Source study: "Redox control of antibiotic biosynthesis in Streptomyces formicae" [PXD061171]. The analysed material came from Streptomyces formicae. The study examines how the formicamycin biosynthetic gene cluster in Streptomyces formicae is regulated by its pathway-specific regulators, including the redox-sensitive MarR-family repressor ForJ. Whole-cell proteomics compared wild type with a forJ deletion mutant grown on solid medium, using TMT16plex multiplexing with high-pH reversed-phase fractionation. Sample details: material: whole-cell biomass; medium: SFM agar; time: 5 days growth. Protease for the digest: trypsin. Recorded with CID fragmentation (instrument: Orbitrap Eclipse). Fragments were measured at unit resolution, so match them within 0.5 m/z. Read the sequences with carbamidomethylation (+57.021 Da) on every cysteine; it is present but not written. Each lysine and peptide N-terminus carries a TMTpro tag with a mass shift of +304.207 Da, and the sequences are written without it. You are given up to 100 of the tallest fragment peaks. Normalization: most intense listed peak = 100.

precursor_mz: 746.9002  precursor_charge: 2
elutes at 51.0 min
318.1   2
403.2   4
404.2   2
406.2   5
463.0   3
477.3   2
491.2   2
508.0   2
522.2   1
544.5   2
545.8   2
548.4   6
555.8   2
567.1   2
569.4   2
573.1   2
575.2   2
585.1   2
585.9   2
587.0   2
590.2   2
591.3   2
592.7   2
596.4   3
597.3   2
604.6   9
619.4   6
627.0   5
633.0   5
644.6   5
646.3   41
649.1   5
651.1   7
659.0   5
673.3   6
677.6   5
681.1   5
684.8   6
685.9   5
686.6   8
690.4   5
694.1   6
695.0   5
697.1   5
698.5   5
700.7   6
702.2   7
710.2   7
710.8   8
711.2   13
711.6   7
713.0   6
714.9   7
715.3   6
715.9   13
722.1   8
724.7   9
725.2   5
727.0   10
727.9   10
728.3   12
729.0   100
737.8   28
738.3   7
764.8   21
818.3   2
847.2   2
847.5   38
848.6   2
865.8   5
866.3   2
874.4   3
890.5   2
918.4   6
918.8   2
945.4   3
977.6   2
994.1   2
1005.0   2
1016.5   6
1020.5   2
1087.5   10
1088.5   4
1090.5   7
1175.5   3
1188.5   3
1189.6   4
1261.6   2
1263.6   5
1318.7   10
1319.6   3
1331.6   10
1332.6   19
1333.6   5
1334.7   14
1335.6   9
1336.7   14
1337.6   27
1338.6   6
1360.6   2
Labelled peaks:
403.2 → y3
406.2 → b1
548.4 → b3
619.4 → b4
646.3 → y5
737.8 → p-H2O(2+)
847.5 → b6
848.6 → b6 iso1
874.4 → y7
945.4 → y8
1016.5 → y9
1087.5 → y10
1088.5 → y10 iso1
1090.5 → b8
1189.6 → b9
1318.7 → b10
1319.6 → b10 iso1
Peptide: TAAAIDNEVER
Probability: 99%
Alternative assignments: none in contention
Calculated mass: 1491.7854 Da | Precursor mass error: +0.3 ppm | Cleavages seen: 8 of 10 | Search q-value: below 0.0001 | Protein match: Peptidase S8/S53 domain-containing protein (KY5_3092, A0A291Q8I4) | Protein's organism: Streptomyces formicae